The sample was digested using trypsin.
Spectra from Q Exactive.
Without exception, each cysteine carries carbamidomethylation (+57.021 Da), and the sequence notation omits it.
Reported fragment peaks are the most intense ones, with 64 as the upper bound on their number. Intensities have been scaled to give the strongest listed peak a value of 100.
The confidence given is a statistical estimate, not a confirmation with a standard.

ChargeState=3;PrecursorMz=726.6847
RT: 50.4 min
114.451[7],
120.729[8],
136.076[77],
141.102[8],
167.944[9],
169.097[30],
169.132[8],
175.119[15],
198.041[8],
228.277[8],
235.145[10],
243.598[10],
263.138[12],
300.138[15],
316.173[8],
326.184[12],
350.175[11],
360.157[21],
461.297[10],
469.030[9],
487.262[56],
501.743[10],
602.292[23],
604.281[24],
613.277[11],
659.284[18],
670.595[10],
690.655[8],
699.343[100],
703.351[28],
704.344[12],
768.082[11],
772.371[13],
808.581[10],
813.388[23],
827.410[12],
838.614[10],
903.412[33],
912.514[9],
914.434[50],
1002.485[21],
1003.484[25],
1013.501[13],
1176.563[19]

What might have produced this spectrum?
PAMPFDLMVYVTNPDGSPAR
Conf.: almost certain
Runners-up: nothing close

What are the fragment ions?
imm. Y 136.076, a2 141.102, b2 169.097, y1 175.119, int. VY-CO 235.145, int. VY 263.138, b3 300.138, y3-NH3 326.184, y7 2+ 350.175, int. PFD 360.157, y5 487.262, y6 602.292, int. PFDLM 604.281, b6 659.284, y7 699.343, int. PFDLMV 703.351, b7 772.371, y8 813.388, b8 903.412, y9 914.434, b9 1002.485, b9 iso1 1003.484, y10 1013.501, y11 1176.563

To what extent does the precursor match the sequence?
That is an error of +1.7 ppm, since the calculated m/z is 726.6835.

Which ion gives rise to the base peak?
The signal at m/z 699.343 corresponds to y7, namely the last 7 residues (PDGSPAR), charge 1+.